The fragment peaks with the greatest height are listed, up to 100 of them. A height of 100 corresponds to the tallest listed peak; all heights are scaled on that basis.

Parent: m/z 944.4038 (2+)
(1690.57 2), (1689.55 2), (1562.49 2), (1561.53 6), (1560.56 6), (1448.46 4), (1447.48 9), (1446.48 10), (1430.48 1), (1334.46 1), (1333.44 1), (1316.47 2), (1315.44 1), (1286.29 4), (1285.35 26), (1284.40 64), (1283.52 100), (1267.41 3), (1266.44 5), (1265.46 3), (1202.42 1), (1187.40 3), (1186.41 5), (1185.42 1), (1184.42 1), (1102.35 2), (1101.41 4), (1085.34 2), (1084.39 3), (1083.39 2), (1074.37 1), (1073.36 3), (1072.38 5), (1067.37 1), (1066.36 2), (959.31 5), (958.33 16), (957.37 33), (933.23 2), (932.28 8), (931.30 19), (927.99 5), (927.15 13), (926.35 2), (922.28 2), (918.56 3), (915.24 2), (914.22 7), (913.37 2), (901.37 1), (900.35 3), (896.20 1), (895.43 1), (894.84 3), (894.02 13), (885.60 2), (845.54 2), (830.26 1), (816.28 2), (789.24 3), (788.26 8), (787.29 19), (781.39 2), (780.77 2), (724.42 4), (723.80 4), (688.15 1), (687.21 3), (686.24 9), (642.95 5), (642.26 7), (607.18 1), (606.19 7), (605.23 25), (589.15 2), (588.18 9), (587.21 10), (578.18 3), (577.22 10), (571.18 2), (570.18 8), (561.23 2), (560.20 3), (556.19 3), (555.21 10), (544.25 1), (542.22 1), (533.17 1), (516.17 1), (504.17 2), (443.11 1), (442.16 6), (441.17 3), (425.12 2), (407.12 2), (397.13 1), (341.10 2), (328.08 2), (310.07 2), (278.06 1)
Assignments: 278.06 (y2 +CR), 441.17 (y3 +Y), 555.21 (y4 +N), 686.24 (y5 +M), 787.29 (y6 +T), 900.35 (y7 +L), 957.37 (y8 +G), 1072.38 (y9 +D), 1186.41 (y10 +N), 1283.52 (y11 +P), 642.26 (y11(2+)), 1446.48 (y12 +Y), 723.80 (y12(2+)), 1560.56 (y13 +N), 845.54 (y14(2+) +E), 894.02 (y15(2+) +P), 442.16 (b4), 605.23 (b5 +Y), 931.30 (b8 +PND), 1101.41 (b10 +GL), 1265.46 (y11-H2O), 1266.44 (y11-NH3), 425.12 (b4-NH3), 587.21 (b5-H2O), 913.37 (b8-H2O), 914.22 (b8-NH3), 1084.39 (b10-NH3), 577.22 (a5), 443.11 (b4 iso1), 556.19 (y4 iso1), 606.19 (b5 iso1), 687.21 (y5 iso1), 788.26 (y6 iso1), 901.37 (y7 iso1), 915.24 (b8-NH3 iso1), 932.28 (b8 iso1), 958.33 (y8 iso1), 1073.36 (y9 iso1), 1085.34 (b10-NH3 iso1), 1102.35 (b10 iso1), 1187.40 (y10 iso1), 1267.41 (y11-NH3 iso1), 1284.40 (y11 iso1), 1447.48 (y12 iso1), 1561.53 (y13 iso1)
Assignment: TPENYPNDGLTMNYCR (confidence 99%)
Modified residues: none
Chemical formula: C79H118N22O28S2
Theoretical neutral mass: 1886.7927 Da
Mass error: +0.2 ppm
Explained intensity: 74%
Bonds covered: 14 of 15
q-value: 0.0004
Measured neutral mass: 1886.793 Da

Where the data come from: Species of origin: Homo sapiens. Protease used: trypsin. Instrument: LTQ Orbitrap Velos. Fragment tolerance: 0.5 m/z.